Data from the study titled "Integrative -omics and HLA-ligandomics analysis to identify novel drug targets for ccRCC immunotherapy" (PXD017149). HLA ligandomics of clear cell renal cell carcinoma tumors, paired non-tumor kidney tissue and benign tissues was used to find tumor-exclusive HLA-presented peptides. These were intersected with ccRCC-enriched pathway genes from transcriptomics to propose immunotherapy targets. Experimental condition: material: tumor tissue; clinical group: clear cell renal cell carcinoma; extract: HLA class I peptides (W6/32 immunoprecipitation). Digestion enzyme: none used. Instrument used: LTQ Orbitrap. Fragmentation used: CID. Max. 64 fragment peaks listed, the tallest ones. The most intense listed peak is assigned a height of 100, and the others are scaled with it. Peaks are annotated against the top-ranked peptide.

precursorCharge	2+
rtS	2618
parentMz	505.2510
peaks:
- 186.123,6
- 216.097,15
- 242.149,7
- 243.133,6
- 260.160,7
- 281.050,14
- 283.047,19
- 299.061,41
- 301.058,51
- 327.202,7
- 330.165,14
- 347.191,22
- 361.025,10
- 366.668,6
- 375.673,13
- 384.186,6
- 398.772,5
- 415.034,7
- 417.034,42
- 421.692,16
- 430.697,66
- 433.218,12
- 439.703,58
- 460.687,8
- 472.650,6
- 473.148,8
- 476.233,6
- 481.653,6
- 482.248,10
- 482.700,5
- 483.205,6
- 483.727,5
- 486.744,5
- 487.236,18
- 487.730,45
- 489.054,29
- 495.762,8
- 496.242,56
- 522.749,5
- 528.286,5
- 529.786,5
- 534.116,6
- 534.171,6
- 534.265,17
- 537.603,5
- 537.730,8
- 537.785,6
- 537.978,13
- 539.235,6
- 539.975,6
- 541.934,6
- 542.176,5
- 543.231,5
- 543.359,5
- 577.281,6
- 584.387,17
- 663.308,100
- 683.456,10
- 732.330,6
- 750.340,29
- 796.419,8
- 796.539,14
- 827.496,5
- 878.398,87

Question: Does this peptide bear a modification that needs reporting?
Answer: No reportable modification.

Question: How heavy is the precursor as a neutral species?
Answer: 1008.487 Da, where the mass equals 2 times (m/z − 1.00728).

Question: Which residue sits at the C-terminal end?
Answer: The residue is leucine or isoleucine (L/I).

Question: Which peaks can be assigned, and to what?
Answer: 260.160 -> y2 | 347.191 -> y3 | 476.233 -> y4 | 577.281 -> y5 | 433.218 -> b3 | 534.265 -> b4 | 663.308 -> b5 | 750.340 -> b6 | 375.673 -> b6++ | 878.398 -> b7 | 439.703 -> b7++ | 242.149 -> y2-H2O | 243.133 -> y2-NH3 | 330.165 -> y3-NH3 | 732.330 -> b6-H2O | 366.668 -> b6-H2O++ | 430.697 -> b7-H2O++ | 496.242 -> p-H2O++ | 216.097 -> internal SQ

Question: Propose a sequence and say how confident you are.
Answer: REFTESQL - confident